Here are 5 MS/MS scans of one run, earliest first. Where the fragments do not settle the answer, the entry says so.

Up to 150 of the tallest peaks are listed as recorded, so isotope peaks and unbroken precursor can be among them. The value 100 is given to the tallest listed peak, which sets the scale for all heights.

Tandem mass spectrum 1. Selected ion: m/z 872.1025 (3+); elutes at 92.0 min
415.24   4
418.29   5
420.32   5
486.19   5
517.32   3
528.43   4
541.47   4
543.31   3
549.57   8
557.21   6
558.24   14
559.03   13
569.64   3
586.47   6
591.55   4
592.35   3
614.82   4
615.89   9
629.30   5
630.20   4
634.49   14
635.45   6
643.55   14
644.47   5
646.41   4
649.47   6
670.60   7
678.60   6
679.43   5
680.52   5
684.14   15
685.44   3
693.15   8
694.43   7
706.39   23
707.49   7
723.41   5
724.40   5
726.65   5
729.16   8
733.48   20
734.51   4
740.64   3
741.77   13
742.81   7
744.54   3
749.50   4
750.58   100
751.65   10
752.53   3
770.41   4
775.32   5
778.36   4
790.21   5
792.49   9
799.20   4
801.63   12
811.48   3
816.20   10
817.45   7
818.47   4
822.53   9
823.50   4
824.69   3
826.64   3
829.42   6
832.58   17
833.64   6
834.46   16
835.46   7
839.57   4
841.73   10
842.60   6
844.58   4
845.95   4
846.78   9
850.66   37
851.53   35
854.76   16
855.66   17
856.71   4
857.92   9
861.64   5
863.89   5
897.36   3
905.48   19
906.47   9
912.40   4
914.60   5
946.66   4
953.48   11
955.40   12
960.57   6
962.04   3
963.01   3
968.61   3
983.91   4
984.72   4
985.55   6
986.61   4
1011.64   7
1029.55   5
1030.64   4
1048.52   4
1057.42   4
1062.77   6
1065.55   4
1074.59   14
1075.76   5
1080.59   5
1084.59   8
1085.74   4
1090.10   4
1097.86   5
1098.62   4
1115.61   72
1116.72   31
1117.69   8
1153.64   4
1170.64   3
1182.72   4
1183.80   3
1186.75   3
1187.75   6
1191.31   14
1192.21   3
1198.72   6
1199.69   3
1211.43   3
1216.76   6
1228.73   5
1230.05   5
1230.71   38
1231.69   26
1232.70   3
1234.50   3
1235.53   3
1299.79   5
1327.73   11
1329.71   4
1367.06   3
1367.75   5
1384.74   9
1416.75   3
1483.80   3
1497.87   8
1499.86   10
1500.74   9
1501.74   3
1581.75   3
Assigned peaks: y3 +WSK (420.32), y7 (706.39), y8 +Q (834.46), y9 +A (905.48), y11 +PL (1115.61), y12 +D (1230.71), y12++ (615.89), y13 +V (1329.71), y14 +S (1416.75), b6 (723.41), b7 +V (822.53), b8 +Y (985.55), b9 +V (1084.59), b11++ +NS (643.55), b12 +V (1384.74), b12++ (693.15), b13 +D (1499.86), b13++ (750.58), b15++ +PL (855.66), b17++ +AQ (955.40), b22++ (1191.31), y11++ or a5 (558.24), y7 isotope (707.49), b7 isotope (823.50), y8 isotope (835.46), y9 isotope (906.47), b8 isotope (986.61), b9 isotope (1085.74), y11 isotope (1116.72), y12 isotope (1231.69), b13 isotope (1500.74)
Putative peptide: (carb)-AVKEDHVYVNSVDPLAQGGTAWSK
ID confidence: 45%
Lower-ranked matches: AVK(carb)EDHVYVNSVDPLAQGGTAWSK (confidence 30%); other (confidence 25%)
Neutral mass: 2613.286 Da

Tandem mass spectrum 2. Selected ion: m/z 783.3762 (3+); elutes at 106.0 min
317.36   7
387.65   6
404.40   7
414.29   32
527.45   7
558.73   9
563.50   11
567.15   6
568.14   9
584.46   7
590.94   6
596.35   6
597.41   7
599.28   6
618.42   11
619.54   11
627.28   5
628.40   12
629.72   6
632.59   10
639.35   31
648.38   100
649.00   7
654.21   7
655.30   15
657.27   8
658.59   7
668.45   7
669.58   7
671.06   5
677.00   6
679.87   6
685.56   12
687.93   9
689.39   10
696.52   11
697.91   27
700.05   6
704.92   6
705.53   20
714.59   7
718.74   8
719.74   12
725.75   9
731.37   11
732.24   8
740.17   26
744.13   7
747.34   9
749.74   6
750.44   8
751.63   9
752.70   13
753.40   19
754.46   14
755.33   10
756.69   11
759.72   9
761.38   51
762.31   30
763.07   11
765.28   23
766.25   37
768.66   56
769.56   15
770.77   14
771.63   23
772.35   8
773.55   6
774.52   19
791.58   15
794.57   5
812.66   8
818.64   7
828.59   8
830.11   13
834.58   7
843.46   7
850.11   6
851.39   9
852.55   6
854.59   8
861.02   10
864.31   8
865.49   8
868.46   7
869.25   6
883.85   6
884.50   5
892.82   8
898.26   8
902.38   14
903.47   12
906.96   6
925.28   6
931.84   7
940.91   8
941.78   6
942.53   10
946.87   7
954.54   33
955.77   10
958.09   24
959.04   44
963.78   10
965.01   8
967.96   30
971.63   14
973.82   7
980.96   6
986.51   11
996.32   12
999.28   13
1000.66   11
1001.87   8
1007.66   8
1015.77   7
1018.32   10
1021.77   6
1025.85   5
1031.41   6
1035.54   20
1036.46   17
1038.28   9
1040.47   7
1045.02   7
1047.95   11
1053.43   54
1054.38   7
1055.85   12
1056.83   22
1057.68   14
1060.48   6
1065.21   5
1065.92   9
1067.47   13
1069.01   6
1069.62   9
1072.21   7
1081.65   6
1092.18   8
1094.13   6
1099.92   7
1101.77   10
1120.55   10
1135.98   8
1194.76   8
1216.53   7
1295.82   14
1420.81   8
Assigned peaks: y3 +LGK (317.36), y4 +P (414.29), y6 +TI (628.40), y7 +Y (791.58), y9 +DY (1069.62), y11 +PE (1295.82), y11++ (648.38), y17++ (999.28), b5 (597.41), b6 +K(carb) (768.66), b9 +GEV (1053.43), b14++ (861.02), b16++ +TI (967.96), b19++ +PLG (1101.77), y7-NH3 (774.52), y11-H2O++ (639.35), b9-H2O (1035.54), b16-H2O++ (959.04), b17-H2O++ (1007.66), b12++ or y12++ (697.91), y8 or b8 (954.54), b6 isotope (769.56), b9 isotope (1054.38)
Putative peptide: TSYNMK(carb)GEVPEDYYTIPLGK
ID confidence: 45%
Lower-ranked matches: (carb)-TSYNMKGEVPEDYYTIPLGK (confidence 45%)
Neutral mass: 2347.107 Da

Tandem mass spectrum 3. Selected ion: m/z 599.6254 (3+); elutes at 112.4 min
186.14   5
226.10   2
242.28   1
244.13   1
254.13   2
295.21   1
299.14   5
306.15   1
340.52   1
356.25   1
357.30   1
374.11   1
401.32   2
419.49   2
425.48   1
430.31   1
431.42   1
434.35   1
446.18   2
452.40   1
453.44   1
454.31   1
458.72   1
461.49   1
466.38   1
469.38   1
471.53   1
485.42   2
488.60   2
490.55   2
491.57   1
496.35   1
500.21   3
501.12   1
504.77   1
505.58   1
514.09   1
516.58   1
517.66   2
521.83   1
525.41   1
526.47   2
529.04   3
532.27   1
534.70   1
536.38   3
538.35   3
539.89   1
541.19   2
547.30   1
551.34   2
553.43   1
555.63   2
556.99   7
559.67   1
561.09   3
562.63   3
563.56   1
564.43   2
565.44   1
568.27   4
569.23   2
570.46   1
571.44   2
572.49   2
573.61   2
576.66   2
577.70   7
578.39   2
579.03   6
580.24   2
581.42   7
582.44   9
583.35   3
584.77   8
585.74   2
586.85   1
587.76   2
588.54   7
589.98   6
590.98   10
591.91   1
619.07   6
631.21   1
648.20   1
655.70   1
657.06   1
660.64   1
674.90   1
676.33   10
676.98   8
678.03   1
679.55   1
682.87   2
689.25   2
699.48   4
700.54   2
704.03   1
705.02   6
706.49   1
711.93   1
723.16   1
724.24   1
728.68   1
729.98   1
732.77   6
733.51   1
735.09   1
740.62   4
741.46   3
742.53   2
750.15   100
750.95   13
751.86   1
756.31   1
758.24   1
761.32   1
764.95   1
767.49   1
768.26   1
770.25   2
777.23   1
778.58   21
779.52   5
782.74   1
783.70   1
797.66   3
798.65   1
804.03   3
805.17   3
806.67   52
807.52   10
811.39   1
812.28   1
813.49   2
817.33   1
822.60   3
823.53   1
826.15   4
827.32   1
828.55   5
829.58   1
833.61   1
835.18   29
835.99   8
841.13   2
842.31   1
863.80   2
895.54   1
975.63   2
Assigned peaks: y7 (699.48), y8 +E (828.55), y11++ +NFF (619.07), y12++ +D (676.33), y13++ +F (750.15), y14++ +I (806.67), y15++ +G (835.18), b2 +(cam)-AG (186.14), b3 +I (299.14), b7 (822.60), y7 isotope (700.54), b7 isotope (823.53), y8 isotope (829.58)
Putative peptide: (cam)-AGIFDNFFETGGHSLK
ID confidence: 70%
Lower-ranked matches: other (confidence 30%)
Neutral mass: 1795.854 Da

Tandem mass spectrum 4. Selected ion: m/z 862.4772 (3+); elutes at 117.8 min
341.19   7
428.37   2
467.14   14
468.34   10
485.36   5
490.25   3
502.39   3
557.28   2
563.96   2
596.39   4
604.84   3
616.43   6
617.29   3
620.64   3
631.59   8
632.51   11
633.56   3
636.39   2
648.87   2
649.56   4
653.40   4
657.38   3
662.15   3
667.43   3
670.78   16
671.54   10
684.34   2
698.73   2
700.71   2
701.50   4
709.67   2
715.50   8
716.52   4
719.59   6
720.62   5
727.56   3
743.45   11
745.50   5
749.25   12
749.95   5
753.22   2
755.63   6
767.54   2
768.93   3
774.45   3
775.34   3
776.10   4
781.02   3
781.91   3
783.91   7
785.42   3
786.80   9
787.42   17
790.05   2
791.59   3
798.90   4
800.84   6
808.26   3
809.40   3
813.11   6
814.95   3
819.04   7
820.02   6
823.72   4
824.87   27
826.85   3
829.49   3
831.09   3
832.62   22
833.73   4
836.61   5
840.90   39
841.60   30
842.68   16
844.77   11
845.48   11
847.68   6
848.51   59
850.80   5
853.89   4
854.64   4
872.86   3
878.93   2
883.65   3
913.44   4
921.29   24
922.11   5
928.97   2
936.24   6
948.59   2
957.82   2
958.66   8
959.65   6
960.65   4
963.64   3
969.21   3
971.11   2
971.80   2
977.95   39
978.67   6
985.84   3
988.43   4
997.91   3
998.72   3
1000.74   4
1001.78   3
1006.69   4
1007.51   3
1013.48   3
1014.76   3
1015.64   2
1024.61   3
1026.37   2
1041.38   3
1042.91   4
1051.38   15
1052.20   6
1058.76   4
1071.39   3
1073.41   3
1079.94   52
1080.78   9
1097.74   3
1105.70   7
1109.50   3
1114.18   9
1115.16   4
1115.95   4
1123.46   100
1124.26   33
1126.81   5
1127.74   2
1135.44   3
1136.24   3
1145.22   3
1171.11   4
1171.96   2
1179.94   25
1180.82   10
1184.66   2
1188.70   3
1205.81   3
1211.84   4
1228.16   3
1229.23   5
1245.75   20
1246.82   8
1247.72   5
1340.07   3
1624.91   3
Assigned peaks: y6 (502.39), y7 +N (616.43), y8 +V (715.50), y9 +E (844.77), y10 +N (958.66), y13 +STV (1245.75), y18++ (921.29), y19++ +L (977.95), y20++ +F (1051.38), y21++ +G (1079.94), y22++ +S (1123.46), y22+++ (749.25), y23++ +L (1179.94), y24+++ +L (824.87), b4 (428.37), b6 +GF (632.51), b7 +L (745.50), b10 +KPR (1126.81), b12++ +VD (670.78), y22-H2O++ (1114.18), y7 isotope (617.29), b6 isotope (633.56), y8 isotope (716.52), y10 isotope (959.65), b10 isotope (1127.74), y13 isotope (1246.82)
Putative peptide: (carb)-ALLSGFLKPRVDSTVNEVNAGGVAK
ID confidence: 90%
Elemental formula: C113H189N33O36 | Backbone bonds with an ion: 14 of 24 | Neutral mass: 2584.410 Da

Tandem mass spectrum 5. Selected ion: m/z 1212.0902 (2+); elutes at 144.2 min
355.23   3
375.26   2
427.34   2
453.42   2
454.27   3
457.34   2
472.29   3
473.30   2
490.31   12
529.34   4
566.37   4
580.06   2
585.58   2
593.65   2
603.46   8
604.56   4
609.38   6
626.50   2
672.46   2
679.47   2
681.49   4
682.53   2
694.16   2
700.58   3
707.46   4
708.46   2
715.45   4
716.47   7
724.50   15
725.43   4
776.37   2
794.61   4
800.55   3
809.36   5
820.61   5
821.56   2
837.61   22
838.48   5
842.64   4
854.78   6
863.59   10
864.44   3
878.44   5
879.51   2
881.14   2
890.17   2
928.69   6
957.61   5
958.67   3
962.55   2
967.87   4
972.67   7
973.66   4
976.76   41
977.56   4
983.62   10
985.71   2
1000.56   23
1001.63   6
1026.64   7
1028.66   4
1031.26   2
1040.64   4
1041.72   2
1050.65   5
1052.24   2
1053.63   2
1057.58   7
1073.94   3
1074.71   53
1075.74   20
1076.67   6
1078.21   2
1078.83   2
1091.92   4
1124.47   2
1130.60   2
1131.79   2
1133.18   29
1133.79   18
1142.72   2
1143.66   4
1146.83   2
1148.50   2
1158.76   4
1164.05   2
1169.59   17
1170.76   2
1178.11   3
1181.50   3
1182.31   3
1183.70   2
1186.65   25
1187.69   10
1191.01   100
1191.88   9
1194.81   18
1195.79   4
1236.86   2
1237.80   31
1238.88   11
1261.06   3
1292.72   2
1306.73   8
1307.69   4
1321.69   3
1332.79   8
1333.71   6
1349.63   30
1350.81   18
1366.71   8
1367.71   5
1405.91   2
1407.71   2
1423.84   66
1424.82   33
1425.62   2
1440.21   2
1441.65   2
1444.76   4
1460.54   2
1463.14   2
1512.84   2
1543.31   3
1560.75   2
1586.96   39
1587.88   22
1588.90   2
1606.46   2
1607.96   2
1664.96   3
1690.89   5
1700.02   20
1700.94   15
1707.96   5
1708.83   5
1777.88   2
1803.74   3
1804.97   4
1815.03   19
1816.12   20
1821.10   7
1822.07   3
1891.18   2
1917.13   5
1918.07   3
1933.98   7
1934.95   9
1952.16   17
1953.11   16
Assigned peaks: y3 +VEK (375.26), y4 +D (490.31), y5 +I (603.46), y6 +I (716.47), y7 +F (863.59), y9 +PN (1074.71), y10 +Y (1237.80), y12 +GE (1423.84), y13 +Y (1586.96), y14 +L (1700.02), y15 +D (1815.03), y16 +H (1952.16), y16++ (976.76), y19++ +ITV (1133.18), b5 (609.38), b6 +D (724.50), b7 +L (837.61), b8 +Y (1000.56), b9 +G (1057.58), b10 +E (1186.65), b11 +Y (1349.63), b14 +PNF (1707.96), b15 +I (1821.10), y12-H2O (1405.91), b3-H2O (355.23), b4-H2O (454.27), b8-NH3 (983.62), b14-NH3 (1690.89), b16-NH3 (1917.13), a8 (972.67), y5 isotope (604.56), b6 isotope (725.43), b7 isotope (838.48), y7 isotope (864.44), b8 isotope (1001.63), y9 isotope (1075.74), b10 isotope (1187.69), y10 isotope (1238.88), b11 isotope (1350.81), y12 isotope (1424.82), y13 isotope (1587.88), y14 isotope (1700.94), b14 isotope (1708.83), y15 isotope (1816.12), b15 isotope (1822.07), b16-NH3 isotope (1918.07), y16 isotope (1953.11)
Putative peptide: (carb)-DITVHDLYGEYPNFIIDVEK
ID confidence: 70%
Lower-ranked matches: other (confidence 30%)
Neutral mass: 2422.166 Da

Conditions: Organism: Bacillus subtilis subsp. subtilis str. 168. Cells sonicated; optional small-protein enrichment on 8.5 nm pore styrene-divinylbenzene resin; TCEP/iodoacetamide; digestion with trypsin, Lys-C or Arg-C (RapiGest in main experiment); C18 tips; nanoLC C18 20 cm; top20 CID on Orbitrap Elite or top10 HCD on Q Exactive. Sample conditions: strain: 168 trp+; material: cells; extract: Lys-C digest; method: LTQ Orbitrap Elite, CID. enzyme=trypsin. Note that fragmentation was by CID. Fragments were measured at unit resolution, so match them within 0.5 m/z.